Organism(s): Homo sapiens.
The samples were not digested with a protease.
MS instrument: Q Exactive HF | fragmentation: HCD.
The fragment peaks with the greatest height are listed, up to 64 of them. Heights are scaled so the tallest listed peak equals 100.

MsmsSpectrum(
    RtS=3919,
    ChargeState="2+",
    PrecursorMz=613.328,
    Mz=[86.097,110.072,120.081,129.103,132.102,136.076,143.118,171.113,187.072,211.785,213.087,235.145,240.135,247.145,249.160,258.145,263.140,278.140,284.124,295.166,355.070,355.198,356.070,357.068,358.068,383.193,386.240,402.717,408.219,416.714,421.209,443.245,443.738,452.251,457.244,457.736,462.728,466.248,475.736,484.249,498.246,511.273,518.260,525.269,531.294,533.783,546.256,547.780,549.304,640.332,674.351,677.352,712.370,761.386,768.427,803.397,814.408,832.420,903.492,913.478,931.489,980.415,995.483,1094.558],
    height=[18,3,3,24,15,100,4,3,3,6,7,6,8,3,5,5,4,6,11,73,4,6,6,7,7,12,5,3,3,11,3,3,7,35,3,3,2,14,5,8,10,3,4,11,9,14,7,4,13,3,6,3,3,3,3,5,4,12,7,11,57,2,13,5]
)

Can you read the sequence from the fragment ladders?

The 2+ precursor at m/z 613.328 corresponds to a neutral mass of 1224.641 Da.

y-ion ladder, read starting at the C-terminus, from H2O plus a proton (19.018):
y1 132.102: +113.084 = L/I
y2 295.166: +163.064 = Y
y(n) 677.352: +382.186 = a stretch of undetermined residues
End of the y ladder to MH+: 548.30 = a stretch of undetermined residues

Reading from the N-terminal end, the b series starts at a proton (1.007):
b2 258.145: +257.138 = a gap that fits E + K, or R + T (order open)
b3 386.240: +128.095 = K
b4 549.304: +163.064 = Y
b6 761.386: +212.082 = a gap that fits D + P (order open)
b7 832.420: +71.034 = A
b8 931.489: +99.069 = V
b9 1094.558: +163.069 = Y
Step from the final b ion to the whole peptide (MH+ - H2O): 113.08 = L/I

Together the steps give (257.138 Da)KY(212.082 Da)AVYL, with each open stretch written as its mass. Mass does not tell L from I, so L stands for either.

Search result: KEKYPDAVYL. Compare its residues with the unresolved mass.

KE weighs 257.138, for the gap of 257.138.
PD weighs 212.080, for the gap of 212.082.
The whole peptide comes to 1224.639 Da, against 1224.641 measured.

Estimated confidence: 0.99
Matched peaks: immonium L/I = 86.10 | y1 = 132.10 | immonium Y = 136.08 | internal AV-28 = 143.12 | internal AV = 171.11 | internal DA = 187.07 | internal PD = 213.09 | internal VY-28 = 235.15 | b2-18 = 240.14 | b2 = 258.15 | internal VY = 263.14 | internal PDA = 284.12 | y2 = 295.17 | internal PDAV = 383.19 | b3 = 386.24 | b7(2+) = 416.71 | internal EKY = 421.21 | b8-18(2+) = 457.24 | b8-17(2+) = 457.74 | b8(2+) = 466.25 | internal EKYP = 518.26 | b4-18 = 531.29 | internal PDAVY = 546.26 | b9(2+) = 547.78 | b4 = 549.30 | y6 = 677.35 | b6 = 761.39 | b7-18 = 814.41 | b7 = 832.42 | a8 = 903.49 | b8-18 = 913.48 | b8 = 931.49 | b9 = 1094.56